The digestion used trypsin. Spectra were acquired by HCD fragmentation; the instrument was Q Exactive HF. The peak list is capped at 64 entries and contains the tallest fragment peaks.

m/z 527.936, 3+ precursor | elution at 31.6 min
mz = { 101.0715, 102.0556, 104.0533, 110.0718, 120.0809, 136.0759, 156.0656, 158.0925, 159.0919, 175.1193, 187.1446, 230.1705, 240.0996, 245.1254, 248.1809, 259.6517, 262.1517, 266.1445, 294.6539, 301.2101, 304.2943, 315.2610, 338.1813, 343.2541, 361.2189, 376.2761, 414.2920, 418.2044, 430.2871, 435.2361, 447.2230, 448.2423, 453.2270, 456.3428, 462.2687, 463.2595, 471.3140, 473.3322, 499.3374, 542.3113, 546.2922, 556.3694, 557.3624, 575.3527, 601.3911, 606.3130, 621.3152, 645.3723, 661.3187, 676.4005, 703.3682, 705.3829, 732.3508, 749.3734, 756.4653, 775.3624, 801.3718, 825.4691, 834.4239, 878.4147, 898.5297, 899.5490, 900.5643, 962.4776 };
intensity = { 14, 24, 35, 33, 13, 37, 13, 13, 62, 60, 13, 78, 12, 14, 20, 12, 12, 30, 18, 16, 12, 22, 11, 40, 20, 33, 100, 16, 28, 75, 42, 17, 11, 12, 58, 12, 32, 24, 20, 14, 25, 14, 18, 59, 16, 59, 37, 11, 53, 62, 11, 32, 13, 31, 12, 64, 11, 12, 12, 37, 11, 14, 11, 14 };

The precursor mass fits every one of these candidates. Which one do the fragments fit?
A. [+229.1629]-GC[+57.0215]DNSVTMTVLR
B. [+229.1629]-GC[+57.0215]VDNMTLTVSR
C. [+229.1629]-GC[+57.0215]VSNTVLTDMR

The answer is B. Matched b and y ions per candidate: 2 for A, 10 for B and 3 for C.

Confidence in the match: 99%
Annotation: y1 175.1193 | y2 262.1517 | y3 361.2189 | y4 462.2687 | y5 575.3527 | y6 676.4005 | b2 447.2230 | b3 546.2922 | b4 661.3187 | b5 775.3624 | y1-17 158.0925 | y2-17 245.1254 | Imm-M 104.0533 | cleaved tag 230.1705
Looks chimeric with: [+229.1629]-AM[+15.9949]TGVEQWPYR (3+), giving y2 338.1813 | y3 435.2361 | b2 448.2423 | b4 606.3130 | y4 621.3152 | b5 705.3829 | y5 749.3734 | b6 834.4239 | y6 878.4147 | b7 962.4776